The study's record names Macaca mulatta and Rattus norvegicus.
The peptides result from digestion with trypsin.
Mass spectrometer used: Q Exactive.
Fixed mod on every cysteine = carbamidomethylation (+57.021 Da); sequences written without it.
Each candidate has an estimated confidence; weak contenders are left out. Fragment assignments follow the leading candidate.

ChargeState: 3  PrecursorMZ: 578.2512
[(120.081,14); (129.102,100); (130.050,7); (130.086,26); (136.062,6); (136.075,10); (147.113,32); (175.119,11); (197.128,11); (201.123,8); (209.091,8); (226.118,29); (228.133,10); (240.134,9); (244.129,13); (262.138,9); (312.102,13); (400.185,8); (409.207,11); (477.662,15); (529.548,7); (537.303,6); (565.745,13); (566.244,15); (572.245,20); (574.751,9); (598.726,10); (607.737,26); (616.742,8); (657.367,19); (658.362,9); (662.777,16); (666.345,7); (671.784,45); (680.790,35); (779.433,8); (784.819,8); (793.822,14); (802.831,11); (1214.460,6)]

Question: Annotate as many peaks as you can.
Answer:
147.113: y1 +K
262.138: y2 +D
409.207: y3 +F
537.303: y4 +K
666.345: y5 +E
779.433: y6 +I
312.102: b5++
477.662: b8++ +MAE
598.726: b10++ +IE
662.777: b11++ +K
793.822: b13++ +FD
129.102: y1-H2O
130.086: y1-NH3
244.129: y2-H2O
784.819: b13-H2O++
572.245: precursor-H2O+++
120.081: imm F

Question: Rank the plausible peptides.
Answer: S[+79.9663]DKPDMAEIEKFDK - high